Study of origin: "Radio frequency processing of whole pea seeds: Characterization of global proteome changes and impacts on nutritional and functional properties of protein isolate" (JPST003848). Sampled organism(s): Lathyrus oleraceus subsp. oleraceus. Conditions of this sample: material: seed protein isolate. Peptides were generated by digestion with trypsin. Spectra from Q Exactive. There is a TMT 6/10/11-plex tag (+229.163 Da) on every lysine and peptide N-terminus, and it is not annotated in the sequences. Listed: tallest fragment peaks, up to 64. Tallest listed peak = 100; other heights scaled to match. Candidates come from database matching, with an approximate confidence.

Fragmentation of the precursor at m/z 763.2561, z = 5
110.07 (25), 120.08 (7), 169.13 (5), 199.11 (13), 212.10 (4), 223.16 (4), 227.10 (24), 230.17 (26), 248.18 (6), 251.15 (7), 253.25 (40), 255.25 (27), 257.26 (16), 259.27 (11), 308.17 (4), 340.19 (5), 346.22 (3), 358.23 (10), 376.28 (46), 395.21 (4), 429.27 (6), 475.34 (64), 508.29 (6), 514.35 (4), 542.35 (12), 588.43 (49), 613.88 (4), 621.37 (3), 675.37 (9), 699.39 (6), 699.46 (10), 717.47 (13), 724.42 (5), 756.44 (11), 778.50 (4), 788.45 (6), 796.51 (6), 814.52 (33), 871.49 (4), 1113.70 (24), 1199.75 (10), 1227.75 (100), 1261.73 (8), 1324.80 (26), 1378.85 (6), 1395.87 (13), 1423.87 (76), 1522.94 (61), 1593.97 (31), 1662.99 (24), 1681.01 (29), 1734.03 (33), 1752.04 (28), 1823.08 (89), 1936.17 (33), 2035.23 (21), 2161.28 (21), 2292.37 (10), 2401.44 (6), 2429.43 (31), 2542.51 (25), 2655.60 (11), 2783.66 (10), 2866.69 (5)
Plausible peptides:
* QAIVDKNPVVASAALVSGIHLLQTNPEIVK, 99%
Modifications: only the fixed ones; Chemical formula: C164[13C]12H298N41[15N]3O48; Calculated mass: 3811.2544 Da; Error: -2.7 ppm; Matched intensity: 86%; Order not fixed by the main ion series: V4-D5, S17-I19, T24-N25
Fragment annotation: [(110.07, "immonium H"), (199.11, "PE-CO internal"), (212.10, "NP internal"), (223.16, "IH-CO internal"), (227.10, "PE internal"), (230.17, "tag ion"), (251.15, "IH internal"), (308.17, "GIH internal"), (340.19, "PEI internal"), (358.23, "b(1)"), (376.28, "y(1)"), (395.21, "SGIH internal"), (429.27, "b(2)"), (475.34, "y(2)"), (514.35, "a(3)"), (542.35, "b(3)"), (588.43, "y(3)"), (699.46, "y(4)-H2O"), (717.47, "y(4)"), (756.44, "b(5)"), (796.51, "y(5)-H2O"), (814.52, "y(5)"), (1113.70, "b(6)"), (1199.75, "a(7)"), (1227.75, "b(7)"), (1324.80, "b(8)"), (1395.87, "a(9)"), (1423.87, "b(9)"), (1522.94, "b(10)"), (1593.97, "b(11)"), (1662.99, "b(12)-H2O"), (1681.01, "b(12)"), (1734.03, "b(13)-H2O"), (1752.04, "b(13)"), (1823.08, "b(14)"), (1936.17, "b(15)"), (2035.23, "b(16)"), (2161.28, "b(18)-H2O"), (2292.37, "b(19)"), (2401.44, "a(20)"), (2429.43, "b(20)"), (2542.51, "b(21)"), (2655.60, "b(22)"), (2783.66, "b(23)"), (2866.69, "b(24)-H2O")]